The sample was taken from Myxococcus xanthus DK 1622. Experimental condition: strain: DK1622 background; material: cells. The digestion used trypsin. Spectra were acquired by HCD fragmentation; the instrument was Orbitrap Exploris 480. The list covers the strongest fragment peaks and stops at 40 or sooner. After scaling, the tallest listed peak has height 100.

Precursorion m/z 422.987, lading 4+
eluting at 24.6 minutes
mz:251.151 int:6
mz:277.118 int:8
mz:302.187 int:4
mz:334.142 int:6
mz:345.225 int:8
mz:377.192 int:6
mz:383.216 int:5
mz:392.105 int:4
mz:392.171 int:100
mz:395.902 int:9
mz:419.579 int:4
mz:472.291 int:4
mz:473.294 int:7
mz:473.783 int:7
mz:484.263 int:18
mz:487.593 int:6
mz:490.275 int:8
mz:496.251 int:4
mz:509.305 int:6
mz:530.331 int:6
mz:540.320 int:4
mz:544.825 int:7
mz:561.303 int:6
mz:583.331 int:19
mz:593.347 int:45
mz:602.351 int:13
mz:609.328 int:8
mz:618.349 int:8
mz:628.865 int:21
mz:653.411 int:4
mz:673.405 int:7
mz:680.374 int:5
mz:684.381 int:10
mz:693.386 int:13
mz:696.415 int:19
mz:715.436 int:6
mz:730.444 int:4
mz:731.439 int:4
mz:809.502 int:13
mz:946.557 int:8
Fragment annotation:
- 383.22: y3 +AHR
- 484.26: y4 +T
- 583.33: y5 +V
- 696.42: y6 +L
- 809.50: y7 +L
- 946.56: y8 +H
- 473.78: y8²⁺
- 509.31: y9²⁺ +A
- 544.83: y10²⁺ +A
- 593.35: y11²⁺ +P
- 395.90: y11³⁺
- 628.87: y12²⁺ +A
- 419.58: y12³⁺
- 693.39: y13²⁺ +E
- 684.38: y13-H2O²⁺
- 680.37: b14-H2O²⁺
- 251.15: int(HL)
- 277.12: int(FE)
- 334.14: int(GFE)
- 377.19: int(PAAH)
- 490.28: int(PAAHL)
Suggested sequence: VGFEAPAAHLLVTAHR, 0.99
Modified residues: none; Chemical formula: C77H121N23O20; Calculated monoisotopic mass: 1687.9158 Da; Backbone bonds with an ion: 11 of 15; Organism: Myxococcus xanthus; Order not fixed by the main ion series: V1-F3, A14-R16